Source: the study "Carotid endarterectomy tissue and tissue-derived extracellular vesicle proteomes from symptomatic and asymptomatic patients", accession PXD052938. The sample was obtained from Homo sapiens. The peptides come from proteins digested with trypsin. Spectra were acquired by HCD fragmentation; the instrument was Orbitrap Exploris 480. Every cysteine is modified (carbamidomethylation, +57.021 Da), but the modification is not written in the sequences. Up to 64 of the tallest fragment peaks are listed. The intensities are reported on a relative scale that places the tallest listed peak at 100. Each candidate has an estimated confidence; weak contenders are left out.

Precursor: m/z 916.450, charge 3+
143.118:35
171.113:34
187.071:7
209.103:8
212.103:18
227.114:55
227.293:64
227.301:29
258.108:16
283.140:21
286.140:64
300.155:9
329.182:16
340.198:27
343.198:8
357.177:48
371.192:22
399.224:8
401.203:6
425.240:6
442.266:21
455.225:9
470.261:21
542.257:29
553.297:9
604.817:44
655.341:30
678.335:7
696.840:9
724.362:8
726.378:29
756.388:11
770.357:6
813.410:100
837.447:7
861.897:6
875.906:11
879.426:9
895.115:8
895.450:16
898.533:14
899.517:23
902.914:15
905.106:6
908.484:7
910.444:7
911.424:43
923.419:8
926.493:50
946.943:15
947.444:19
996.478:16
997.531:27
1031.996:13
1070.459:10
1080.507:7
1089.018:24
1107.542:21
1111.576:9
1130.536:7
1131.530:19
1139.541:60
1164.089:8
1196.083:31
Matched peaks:
227.11: y2
340.20: y3
455.23: y4
542.26: y5
655.34: y6
726.38: y7
813.41: y8
997.53: y10
1111.58: y11
604.82: y12(2+)
678.34: y13(2+)
946.94: y18(2+)
996.48: y19(2+)
1032.00: y20(2+)
1089.02: y21(2+)
1139.54: y22(2+)
1196.08: y23(2+)
171.11: b2
286.14: b3
357.18: b4
470.26: b5
756.39: b8
926.49: b10
696.84: b14(2+)
770.36: b15(2+)
875.91: b17(2+)
911.42: b18(2+)
209.10: y2-H2O
1080.51: y21-NH3(2+)
1107.54: y22-CH4SO(2+)
1130.54: y22-H2O(2+)
1164.09: y23-CH4SO(2+)
553.30: b6-H2O
837.45: b9-H2O
908.48: b10-H2O
902.91: b18-NH3(2+)
143.12: a2
329.18: a4
442.27: a5
895.12: prec-CH4SO(3+)
910.44: prec-H2O(3+)
187.07: AD internal
212.10: PN internal
258.11: ADA internal
283.14: PNA internal
300.16: DAL internal
343.20: ALSA internal
371.19: ADAL internal
401.20: DALT internal
895.45: prec-CH4SO(3+)+i
947.44: y18(2+)+i
Top candidate: VADALTNAVAHVDDM(ox)PNALSALSDLHA (confidence 99%)
Modified residues: oxidation on M15
Backbone bonds with an ion: 21 of 26
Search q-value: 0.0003
Organism: Homo sapiens
Measured neutral mass: 2746.328 Da
Peptide ends: one end was not made by the enzyme
Residues the ladder does not order: V1-A2, H11-D14, H26-A27